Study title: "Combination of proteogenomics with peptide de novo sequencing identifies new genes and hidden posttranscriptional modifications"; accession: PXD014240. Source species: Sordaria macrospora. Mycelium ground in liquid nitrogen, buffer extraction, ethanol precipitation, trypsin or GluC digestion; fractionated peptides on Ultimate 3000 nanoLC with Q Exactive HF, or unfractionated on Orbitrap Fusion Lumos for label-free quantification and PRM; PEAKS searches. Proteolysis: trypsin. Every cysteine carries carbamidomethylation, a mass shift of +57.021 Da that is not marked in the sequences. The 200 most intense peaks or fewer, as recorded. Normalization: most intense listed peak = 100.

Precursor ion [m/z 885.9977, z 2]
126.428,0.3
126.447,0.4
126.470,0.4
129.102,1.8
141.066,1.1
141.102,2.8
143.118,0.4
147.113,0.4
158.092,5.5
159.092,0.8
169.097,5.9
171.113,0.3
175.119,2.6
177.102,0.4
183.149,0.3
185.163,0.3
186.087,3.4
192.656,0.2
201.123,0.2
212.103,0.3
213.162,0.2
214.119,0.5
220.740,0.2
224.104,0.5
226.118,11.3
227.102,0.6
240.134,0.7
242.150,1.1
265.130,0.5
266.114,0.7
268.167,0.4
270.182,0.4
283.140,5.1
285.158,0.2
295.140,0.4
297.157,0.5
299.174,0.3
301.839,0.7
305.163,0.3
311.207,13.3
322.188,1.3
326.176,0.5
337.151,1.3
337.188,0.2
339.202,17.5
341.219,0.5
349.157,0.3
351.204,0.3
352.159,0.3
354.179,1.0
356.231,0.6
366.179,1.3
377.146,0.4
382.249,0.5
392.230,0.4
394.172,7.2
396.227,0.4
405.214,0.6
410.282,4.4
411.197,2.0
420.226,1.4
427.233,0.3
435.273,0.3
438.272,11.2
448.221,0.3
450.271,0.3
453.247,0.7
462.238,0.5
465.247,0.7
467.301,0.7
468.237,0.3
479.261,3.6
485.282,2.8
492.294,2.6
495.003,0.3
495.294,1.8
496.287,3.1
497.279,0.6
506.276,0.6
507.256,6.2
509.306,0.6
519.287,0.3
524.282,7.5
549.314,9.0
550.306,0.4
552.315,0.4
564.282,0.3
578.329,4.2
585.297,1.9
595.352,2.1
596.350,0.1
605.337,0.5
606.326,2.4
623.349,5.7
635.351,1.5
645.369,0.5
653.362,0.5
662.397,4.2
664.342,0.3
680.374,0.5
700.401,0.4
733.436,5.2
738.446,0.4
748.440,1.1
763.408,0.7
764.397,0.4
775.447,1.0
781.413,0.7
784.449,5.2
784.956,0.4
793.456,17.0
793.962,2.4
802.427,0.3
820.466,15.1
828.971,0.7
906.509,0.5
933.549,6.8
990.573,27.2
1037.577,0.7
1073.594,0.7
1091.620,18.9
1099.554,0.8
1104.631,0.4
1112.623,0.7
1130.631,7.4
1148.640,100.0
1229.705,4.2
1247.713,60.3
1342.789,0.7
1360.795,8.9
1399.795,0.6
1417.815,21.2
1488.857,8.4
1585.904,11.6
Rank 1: NAPAGLVGTGLSAIGGLFR
Match probability: 99%
Modified residues: none; Elemental formula: C79H131N23O23; Calculated monoisotopic mass: 1769.9788 Da; Explained intensity: 88%; Cleavages seen: 18 of 18; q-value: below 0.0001; From protein: Signal recognition particle receptor subunit alpha homolog (SMACR_01309, A0A8S8ZUT1); Residues: 328-346; Taxon: Sordaria macrospora; Measured neutral mass: 1769.981 Da; Residues the ladder does not order: none
Marked peaks: 141.102 (int AP-CO) | 143.118 (int GL-CO) | 158.092 (a2+) | 169.097 (int AP) | 171.113 (int GL) | 175.119 (y1+) | 185.163 (int LV-CO) | 186.087 (b2+) | 201.123 (int LS) | 213.162 (int LV) | 226.118 (int PAG) | 240.134 (int APA) | 242.150 (int AGL) | 265.130 (b3-H2O+) | 266.114 (b3-NH3+) | 270.182 (int GLV) | 283.140 (b3+) | 297.157 (int APAG) | 305.163 (y2-NH3+) | 322.188 (y2+) | 337.151 (b4-NH3+) | 339.202 (int PAGL) | 341.219 (int AGLV) | 354.179 (b4+) | 394.172 (b5-NH3+) | 411.197 (b5+) | 435.273 (y3+) | 438.272 (int PAGLV) | 492.294 (y4+) | 495.294 (int PAGLVG) | 496.287 (a6+) | 506.276 (b6-H2O+) | 507.256 (b6-NH3+) | 524.282 (b6+) | 549.314 (y5+) | 595.352 (a7+) | 596.350 (a7+ isotope) | 605.337 (b7-H2O+) | 606.326 (b7-NH3+) | 623.349 (b7+) | 645.369 (y6-NH3+) | 662.397 (y6+) | 680.374 (b8+) | 700.401 (y15-H2O++) | 733.436 (y7+) | 763.408 (b9-H2O+) | 764.397 (b9-NH3+) | 781.413 (b9+) | 784.449 (y17-H2O++) | 784.956 (y17-H2O++ isotope) | 793.456 (y17++) | 793.962 (y17++ isotope) | 820.466 (y8+) | 828.971 (y18++) | 933.549 (y9+) | 990.573 (y10+) | 1091.620 (y11+) | 1130.631 (y12-H2O+) | 1148.640 (y12+) | 1229.705 (y13-H2O+) | 1247.713 (y13+) | 1342.789 (y14-H2O+) | 1360.795 (y14+) | 1399.795 (y15-H2O+) | 1417.815 (y15+) | 1488.857 (y16+) | 1585.904 (y17+)